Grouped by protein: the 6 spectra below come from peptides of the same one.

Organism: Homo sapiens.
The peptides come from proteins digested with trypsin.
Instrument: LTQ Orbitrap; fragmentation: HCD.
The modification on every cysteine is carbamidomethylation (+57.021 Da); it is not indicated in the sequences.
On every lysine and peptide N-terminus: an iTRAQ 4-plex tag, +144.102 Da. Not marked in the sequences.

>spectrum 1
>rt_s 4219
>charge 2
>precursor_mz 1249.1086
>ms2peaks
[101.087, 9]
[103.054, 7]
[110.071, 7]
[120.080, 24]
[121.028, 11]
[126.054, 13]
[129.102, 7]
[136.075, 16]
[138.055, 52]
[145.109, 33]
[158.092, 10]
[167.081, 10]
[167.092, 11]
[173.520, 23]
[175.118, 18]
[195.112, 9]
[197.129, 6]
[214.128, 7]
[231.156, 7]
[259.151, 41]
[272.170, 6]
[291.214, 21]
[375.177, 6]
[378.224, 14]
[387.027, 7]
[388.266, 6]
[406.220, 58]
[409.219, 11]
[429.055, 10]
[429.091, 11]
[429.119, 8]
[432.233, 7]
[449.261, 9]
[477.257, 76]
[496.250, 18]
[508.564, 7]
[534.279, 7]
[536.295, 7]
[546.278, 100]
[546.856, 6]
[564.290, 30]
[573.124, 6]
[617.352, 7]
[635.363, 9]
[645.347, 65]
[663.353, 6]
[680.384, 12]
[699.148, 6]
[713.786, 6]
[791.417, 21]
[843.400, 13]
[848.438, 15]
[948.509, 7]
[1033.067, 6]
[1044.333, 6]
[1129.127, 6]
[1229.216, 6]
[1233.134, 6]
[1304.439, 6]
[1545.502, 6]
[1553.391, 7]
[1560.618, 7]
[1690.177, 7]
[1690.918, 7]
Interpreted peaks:
y1+ +R	175.12
y3+ +AY	409.22
y4+ +S	496.25
y7+ +PSY	843.40
b1+ +N	259.15
b2+ +F	406.22
b3+ +A	477.26
b4+ +S	564.29
b5+ +V	663.35
b6+ +Q	791.42
b7+ +G	848.44
y1-NH3+	158.09
b4-H2O+	546.28
b5-H2O+	645.35
a1+	231.16
a2+	378.22
a3+	449.26
a4+	536.30
a5+	635.36
F immonium	120.08
Y immonium	136.08
cleaved tag	145.11
Assignment: NFASVQGVSLESGSFPSYSAYR
Assignment confidence: 0.99
Other contenders: none in contention

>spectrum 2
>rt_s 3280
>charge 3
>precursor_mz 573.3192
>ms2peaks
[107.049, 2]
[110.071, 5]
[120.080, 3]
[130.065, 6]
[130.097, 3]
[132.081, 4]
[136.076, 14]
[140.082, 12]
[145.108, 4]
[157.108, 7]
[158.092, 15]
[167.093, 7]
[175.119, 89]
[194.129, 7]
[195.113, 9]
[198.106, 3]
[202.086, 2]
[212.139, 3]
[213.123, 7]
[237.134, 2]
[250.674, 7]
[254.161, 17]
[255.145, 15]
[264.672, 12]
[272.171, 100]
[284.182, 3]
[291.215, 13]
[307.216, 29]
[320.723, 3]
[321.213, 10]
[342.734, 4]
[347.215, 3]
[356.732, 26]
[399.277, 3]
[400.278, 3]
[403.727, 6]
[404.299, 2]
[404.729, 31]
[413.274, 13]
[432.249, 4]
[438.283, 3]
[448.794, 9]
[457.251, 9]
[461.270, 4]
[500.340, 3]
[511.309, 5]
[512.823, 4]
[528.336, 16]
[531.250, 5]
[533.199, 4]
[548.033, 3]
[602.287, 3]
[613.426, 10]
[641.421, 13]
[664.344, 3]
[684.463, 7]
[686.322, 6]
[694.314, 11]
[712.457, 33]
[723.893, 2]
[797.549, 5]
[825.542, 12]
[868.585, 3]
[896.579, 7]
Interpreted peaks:
y1+ +R	175.12
y2+ +P	272.17
y5+ +SGD	531.25
y6+ +Y	694.31
b2+ +RV	400.28
b3+ +Q	528.34
b3++	264.67
b4+ +I	641.42
b4++	321.21
b5+ +A	712.46
b5++	356.73
b6+ +L	825.54
b6++	413.27
b7+ +A	896.58
b7++	448.79
b8++ +Q	512.82
b12++	723.89
y1-H2O+	157.11
y1-NH3+	158.09
y2-H2O+	254.16
y2-NH3+	255.15
b3-NH3+	511.31
a3+	500.34
a4+	613.43
a5+	684.46
a6+	797.55
a7+	868.59
Y immonium	136.08
cleaved tag	145.11
Assignment: RVQIALAQYSGDPR
Assignment confidence: 0.99
Other contenders: none in contention

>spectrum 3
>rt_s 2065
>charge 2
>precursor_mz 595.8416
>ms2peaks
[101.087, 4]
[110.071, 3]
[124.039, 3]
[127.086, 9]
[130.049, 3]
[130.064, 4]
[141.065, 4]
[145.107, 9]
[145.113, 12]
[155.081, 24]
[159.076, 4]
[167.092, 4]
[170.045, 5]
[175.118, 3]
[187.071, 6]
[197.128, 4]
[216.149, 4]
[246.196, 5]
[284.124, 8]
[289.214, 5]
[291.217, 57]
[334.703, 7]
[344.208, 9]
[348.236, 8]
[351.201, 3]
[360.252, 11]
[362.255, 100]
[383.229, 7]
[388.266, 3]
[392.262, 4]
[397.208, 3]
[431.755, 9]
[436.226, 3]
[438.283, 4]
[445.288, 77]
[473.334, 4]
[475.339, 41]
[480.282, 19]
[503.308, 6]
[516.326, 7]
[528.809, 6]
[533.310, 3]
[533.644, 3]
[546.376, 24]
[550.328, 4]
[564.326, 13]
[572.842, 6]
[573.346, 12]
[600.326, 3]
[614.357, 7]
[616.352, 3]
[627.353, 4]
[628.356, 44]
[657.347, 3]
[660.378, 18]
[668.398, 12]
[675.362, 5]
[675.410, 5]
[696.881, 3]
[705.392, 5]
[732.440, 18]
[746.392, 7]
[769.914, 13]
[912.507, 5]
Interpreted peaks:
y1+ +K	291.22
y2+ +G	348.24
y3+ +P	445.29
y4+ +A	516.33
y5+ +G	573.35
y6+ +S	660.38
b5+	675.36
b6+ +A	746.39
b4-H2O+	600.33
b5-H2O+	657.35
a3+	503.31
Assignment: LSWSGAPGK
Assignment confidence: 0.99
Other contenders: none in contention

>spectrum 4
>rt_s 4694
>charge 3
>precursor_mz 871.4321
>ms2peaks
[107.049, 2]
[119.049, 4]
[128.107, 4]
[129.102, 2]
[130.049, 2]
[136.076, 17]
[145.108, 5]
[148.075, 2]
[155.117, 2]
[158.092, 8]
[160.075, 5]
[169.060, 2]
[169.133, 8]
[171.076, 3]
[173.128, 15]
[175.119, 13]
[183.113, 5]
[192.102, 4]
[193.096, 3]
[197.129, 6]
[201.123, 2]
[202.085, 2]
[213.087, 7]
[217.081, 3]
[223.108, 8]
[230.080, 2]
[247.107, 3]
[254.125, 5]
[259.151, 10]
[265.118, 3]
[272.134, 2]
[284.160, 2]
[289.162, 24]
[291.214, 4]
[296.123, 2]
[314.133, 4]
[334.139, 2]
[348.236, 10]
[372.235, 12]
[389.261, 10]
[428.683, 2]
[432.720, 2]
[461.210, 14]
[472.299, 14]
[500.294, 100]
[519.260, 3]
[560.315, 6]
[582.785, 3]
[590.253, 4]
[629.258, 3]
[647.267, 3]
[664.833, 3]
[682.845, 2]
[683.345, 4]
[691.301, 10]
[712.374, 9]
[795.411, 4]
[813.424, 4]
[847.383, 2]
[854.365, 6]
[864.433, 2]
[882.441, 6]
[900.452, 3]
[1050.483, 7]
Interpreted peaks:
y1+ +R	175.12
y3+ +GG	289.16
y5+ +GD	461.21
y6+ +E	590.25
y7+ +T	691.30
y8+ +Y	854.37
y10+ +PV	1050.48
b1+ +N	259.15
b2+ +L	372.24
b3+ +Q	500.29
b5+ +PD	712.37
b6+ +T	813.42
b7+ +S	900.45
y1-NH3+	158.09
y3-NH3+	272.13
b6-H2O+	795.41
b7-H2O+	882.44
a3+	472.30
internal VP-CO	169.13
internal TV-CO	173.13
internal TV-H2O	183.11
internal VP	197.13
internal TV	201.12
internal PD	213.09
internal DT	217.08
internal YT-H2O	247.11
internal YT	265.12
internal PDT-H2O	296.12
internal PDT	314.13
Y immonium	136.08
cleaved tag	145.11
Assignment: NLQPDTSYTVTVVPVYTEGDGGR
Assignment confidence: 0.99
Other contenders: none in contention

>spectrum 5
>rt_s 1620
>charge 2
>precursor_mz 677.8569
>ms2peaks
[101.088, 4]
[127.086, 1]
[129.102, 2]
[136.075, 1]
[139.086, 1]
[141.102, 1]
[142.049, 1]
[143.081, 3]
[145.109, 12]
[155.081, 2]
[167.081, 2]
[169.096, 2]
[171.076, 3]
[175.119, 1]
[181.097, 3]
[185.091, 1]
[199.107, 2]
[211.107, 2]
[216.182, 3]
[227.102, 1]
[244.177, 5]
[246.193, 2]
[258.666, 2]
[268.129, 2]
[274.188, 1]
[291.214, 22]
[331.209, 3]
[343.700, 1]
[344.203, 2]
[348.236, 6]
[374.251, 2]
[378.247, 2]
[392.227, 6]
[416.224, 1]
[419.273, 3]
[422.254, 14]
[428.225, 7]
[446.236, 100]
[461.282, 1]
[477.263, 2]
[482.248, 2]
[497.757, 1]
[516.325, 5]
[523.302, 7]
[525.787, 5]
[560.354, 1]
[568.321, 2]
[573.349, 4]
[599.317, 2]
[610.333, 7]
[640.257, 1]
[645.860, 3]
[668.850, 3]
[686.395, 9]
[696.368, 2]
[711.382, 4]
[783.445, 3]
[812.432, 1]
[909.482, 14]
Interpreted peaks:
y1+ +K	291.21
y2+ +M	422.25
y3+ +T	523.30
y4+ +S	610.33
y5+ +T	711.38
y6+ +T	812.43
y7+ +P	909.48
b1+ +V	244.18
b2+ +S	331.21
b3+ +D	446.24
y1-NH3+	274.19
b3-H2O+	428.23
a1+	216.18
p-H2O++	668.85
internal PT-H2O	181.10
internal PT	199.11
cleaved tag	145.11
Assignment: VSDPTTSTMK
Assignment confidence: 0.99
Other contenders: none in contention

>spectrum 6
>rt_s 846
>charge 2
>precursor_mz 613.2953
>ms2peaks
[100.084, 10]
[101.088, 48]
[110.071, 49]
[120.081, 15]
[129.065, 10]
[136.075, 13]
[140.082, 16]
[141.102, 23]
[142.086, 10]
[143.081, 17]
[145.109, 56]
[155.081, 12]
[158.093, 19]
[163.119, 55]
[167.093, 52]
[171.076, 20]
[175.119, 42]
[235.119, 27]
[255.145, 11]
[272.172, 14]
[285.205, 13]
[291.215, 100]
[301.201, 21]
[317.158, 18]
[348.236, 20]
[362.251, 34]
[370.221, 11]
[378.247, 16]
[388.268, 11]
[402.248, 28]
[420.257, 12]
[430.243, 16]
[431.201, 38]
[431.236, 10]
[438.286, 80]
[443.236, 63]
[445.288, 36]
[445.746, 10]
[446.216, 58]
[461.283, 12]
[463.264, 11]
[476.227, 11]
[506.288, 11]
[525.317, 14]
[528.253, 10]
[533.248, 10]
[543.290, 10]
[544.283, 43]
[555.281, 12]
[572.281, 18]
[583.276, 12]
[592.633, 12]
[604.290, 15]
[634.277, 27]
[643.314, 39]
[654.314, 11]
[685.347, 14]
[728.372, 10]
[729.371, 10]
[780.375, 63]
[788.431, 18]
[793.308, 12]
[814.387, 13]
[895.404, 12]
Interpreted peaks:
y1+ +R	175.12
y2+ +P	272.17
y4+ +GN	443.24
y5+ +E	572.28
y6+ +A	643.31
y7+ +H	780.38
y8+ +D	895.40
b2+ +WD	446.22
b3+ +H	583.28
b4+ +A	654.31
y1-NH3+	158.09
y2-NH3+	255.15
a3+	555.28
p-H2O++	604.29
H immonium	110.07
cleaved tag	145.11
Assignment: WDHAEGNPR
Assignment confidence: 0.99
Other contenders: none in contention

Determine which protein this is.
Collagen alpha-1(XII) chain (COL12A1, Q99715).